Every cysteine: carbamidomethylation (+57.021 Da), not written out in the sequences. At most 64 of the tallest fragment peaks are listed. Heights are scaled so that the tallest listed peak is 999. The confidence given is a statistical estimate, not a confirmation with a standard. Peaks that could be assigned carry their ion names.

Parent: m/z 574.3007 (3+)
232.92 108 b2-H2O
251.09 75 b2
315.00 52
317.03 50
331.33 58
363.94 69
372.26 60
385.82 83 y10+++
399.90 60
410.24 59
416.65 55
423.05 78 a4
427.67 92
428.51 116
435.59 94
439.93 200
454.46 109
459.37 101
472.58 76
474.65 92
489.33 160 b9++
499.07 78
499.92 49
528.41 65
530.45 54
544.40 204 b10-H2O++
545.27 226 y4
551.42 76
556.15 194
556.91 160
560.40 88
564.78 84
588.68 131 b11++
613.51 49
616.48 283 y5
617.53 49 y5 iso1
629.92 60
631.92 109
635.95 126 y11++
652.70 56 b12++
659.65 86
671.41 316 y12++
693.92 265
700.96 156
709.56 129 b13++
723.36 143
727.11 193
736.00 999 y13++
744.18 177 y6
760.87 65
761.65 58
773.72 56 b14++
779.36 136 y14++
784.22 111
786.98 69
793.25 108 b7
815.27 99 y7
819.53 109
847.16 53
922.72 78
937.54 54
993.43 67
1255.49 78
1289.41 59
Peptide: YSEADKVIAQAQLER
Posterior probability: 0.99
Elemental formula: C74H121N21O26
Theoretical neutral mass: 1719.8792 Da
Precursor mass error: +0.6 ppm
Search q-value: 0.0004
Neutral mass: 1719.880 Da

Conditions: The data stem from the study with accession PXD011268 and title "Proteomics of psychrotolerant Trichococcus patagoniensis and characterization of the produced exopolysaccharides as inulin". Sample source (organism): Trichococcus patagoniensis. Conditions of this sample: strain: DSM 18806T; material: cells; treatment: growth at 0 °C; extract: French press lysate, in-gel tryptic digest; fraction: gel slice c. Protease: trypsin. MS2 spectra: CID, acquired on LTQ Orbitrap. Fragment tolerance: 0.5 m/z.